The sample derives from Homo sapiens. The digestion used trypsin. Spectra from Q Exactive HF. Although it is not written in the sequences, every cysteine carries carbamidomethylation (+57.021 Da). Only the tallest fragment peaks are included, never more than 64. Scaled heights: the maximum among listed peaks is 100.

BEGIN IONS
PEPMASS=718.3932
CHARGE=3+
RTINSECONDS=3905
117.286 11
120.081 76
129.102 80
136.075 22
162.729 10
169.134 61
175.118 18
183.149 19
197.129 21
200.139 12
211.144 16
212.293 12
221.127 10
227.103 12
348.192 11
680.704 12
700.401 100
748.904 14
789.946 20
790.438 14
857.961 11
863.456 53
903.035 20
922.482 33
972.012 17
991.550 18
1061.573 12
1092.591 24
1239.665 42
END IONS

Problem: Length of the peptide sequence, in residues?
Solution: It has 19 residues.

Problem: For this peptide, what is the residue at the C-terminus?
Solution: Arginine, R.

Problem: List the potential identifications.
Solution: LPVEAFSAVFTKYPESLVR
Assignment confidence: 99%

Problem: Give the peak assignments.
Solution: 120.081 is F immonium | 136.075 is Y immonium | 169.134 is int. PV-28 | 175.118 is y(1) | 183.149 is a(2) | 197.129 is int. PV | 211.144 is b(2) | 227.103 is int. PE | 348.192 is int. VFT | 700.401 is y(6) | 748.904 is y(13)(2+) | 857.961 is y(15)(2+) | 863.456 is y(7) | 922.482 is y(16)(2+) | 972.012 is y(17)(2+) | 991.550 is y(8) | 1061.573 is b(10) | 1092.591 is y(9) | 1239.665 is y(10)

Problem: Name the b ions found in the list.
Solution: b2 and b10.